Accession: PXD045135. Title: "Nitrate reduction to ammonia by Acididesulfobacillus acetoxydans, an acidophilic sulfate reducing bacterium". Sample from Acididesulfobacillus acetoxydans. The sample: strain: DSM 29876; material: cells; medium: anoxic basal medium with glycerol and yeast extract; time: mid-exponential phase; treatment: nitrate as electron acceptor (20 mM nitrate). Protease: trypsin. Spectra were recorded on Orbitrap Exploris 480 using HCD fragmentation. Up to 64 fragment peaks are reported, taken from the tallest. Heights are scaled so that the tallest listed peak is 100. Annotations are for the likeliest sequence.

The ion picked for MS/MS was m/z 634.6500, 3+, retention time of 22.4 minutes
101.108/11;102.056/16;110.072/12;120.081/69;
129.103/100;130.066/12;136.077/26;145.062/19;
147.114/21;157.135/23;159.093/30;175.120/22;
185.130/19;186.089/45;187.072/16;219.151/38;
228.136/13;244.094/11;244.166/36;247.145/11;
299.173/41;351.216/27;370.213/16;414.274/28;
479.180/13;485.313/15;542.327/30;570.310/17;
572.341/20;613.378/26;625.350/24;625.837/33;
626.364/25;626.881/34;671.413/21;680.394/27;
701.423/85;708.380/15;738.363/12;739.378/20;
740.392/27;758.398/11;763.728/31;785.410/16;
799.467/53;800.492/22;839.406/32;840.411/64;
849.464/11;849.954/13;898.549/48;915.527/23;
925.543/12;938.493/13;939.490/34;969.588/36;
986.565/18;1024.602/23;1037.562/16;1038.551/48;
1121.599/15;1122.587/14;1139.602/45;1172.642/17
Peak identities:
y1 147.114
y6 701.423
y6 2+ 351.216
y7 800.492
y8 915.527
y9 986.565
y10 1172.642
y12 2+ 708.380
b2 145.062
y1-H2O 129.103
K immonium 101.108
E immonium 102.056
W immonium 159.093
Proposed sequence: SGENVNEWADVPSEKLK
Confidence: 0.90
PTMs: none
Elemental formula: C82H128N22O30
Calculated monoisotopic mass: 1900.9167 Da
Cleavages seen: 8 of 16
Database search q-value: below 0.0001
Stretches of unproven order: S1-G2, E3-V5, N6-E7, P12-L16